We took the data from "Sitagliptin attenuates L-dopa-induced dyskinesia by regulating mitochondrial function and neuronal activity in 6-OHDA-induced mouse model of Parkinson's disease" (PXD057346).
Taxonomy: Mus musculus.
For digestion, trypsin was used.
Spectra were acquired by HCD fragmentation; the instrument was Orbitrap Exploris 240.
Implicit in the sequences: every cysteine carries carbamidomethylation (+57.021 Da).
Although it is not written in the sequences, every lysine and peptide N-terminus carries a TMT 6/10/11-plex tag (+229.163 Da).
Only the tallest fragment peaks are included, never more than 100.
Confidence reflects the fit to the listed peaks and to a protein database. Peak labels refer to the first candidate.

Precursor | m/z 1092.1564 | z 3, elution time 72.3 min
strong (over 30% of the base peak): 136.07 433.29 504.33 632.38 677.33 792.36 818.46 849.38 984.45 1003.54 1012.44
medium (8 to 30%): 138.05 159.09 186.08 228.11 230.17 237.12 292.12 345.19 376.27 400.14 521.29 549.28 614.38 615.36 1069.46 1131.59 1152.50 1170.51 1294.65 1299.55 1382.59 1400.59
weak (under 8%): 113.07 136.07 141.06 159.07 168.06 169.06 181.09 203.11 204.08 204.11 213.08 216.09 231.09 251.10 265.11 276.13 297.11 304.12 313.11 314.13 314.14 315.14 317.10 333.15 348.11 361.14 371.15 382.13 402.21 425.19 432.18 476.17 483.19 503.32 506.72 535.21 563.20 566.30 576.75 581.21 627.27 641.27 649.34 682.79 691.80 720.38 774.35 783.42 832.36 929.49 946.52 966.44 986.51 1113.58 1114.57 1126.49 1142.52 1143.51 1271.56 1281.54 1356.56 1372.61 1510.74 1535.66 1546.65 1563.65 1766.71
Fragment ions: {"376.27": "y(1) +K", "433.29": "y(2) +G", "504.33": "y(3) +A", "632.38": "y(4) +Q", "818.46": "y(5) +W", "946.52": "y(6) +Q", "1003.54": "y(7) +G", "1131.59": "y(8) +Q", "566.30": "y(8) 2+", "1294.65": "y(9) +Y", "345.19": "b(1) +D", "402.21": "b(2) +G", "549.28": "b(3) +F", "677.33": "b(4) +Q", "792.36": "b(5) +D", "849.38": "b(6) +G", "1012.44": "b(7) +Y", "1069.46": "b(8) +G", "1170.51": "b(9) +T", "1299.55": "b(10) +E", "1400.59": "b(11) +T", "1563.65": "b(12) +Y", "614.38": "y(4)-H2O", "615.36": "y(4)-NH3", "929.49": "y(6)-NH3", "986.51": "y(7)-NH3", "1114.57": "y(8)-NH3", "774.35": "b(5)-H2O", "832.36": "b(6)-NH3", "1152.50": "b(9)-H2O", "1281.54": "b(10)-H2O", "1382.59": "b(11)-H2O", "521.29": "a(3)", "649.34": "a(4)", "984.45": "a(7)", "1142.52": "a(9)", "1271.56": "a(10)", "1535.66": "a(12)", "141.06": "GT-H2O internal", "159.07": "GT internal", "186.08": "QG internal", "213.08": "TE-H2O internal", "216.09": "GGT internal", "231.09": "TE internal", "237.12": "TY-CO internal", "251.10": "YS internal", "265.11": "TY internal", "276.13": "FQ internal", "292.12": "YQ internal", "314.14": "QGQ internal", "315.14": "QW internal", "317.10": "SDGG internal", "333.15": "GFQ internal", "136.07": "immonium Y", "159.09": "immonium W", "230.17": "whole tag"}
First choice: DGFQDGYGTETYSDGGTYQGQWQAGK
Confidence in the match: near certain, 99%
Mods: only the fixed ones; Elemental formula: C138[13C]8H206N34[15N]2O50; Calculated mass: 3273.4893 Da; Bond coverage: 21 of 25; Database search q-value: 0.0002; Protein's organism: Mus musculus